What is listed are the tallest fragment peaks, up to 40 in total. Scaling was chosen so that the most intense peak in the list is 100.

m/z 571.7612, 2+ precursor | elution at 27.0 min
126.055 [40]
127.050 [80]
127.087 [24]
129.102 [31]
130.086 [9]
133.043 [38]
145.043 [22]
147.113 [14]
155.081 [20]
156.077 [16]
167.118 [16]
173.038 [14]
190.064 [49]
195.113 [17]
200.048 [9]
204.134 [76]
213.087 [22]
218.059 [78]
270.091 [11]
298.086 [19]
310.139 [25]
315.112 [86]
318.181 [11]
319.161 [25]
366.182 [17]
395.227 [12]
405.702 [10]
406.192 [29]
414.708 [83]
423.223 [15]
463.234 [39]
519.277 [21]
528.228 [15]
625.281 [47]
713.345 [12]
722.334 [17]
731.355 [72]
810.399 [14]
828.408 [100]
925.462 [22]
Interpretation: C[Carbamidomethyl]GPPPDISN[Deamidated]GK - high
Formula: C47H75N13O18S
Calculated mass: 1141.5074 Da
Matched intensity: 81%
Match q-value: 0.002
Residues the ladder does not order: C1-G2, P5-D6
Marked peaks: internal GP-CO 127.087, y1-H2O 129.102, y1-NH3 130.086, a1 133.043, y1 147.113, internal GP 155.081, internal PP-CO 167.118, a2 190.064, internal PP 195.113, b2-H2O 200.048, y2 204.134, internal PD 213.087, b2 218.059, internal PPD 310.139, b3 315.112, y3 319.161, y7²⁺ 366.182, y8-H2O²⁺ 405.702, y4 406.192, y8²⁺ 414.708, internal PPDI 423.223, y9²⁺ 463.234, y5 519.277, internal PDISN[Deamidated] 528.228, internal PPDISN[Deamidated] 625.281, y7-H2O 713.345, y7 731.355, y8-H2O 810.399, y8 828.408, y9 925.462

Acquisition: organism=Mus musculus. Sample details: strain: CD1; material: plasma; extract: heparin-bound fraction; health: normal pancreas. The peptides come from proteins digested with trypsin. Measured on Q Exactive.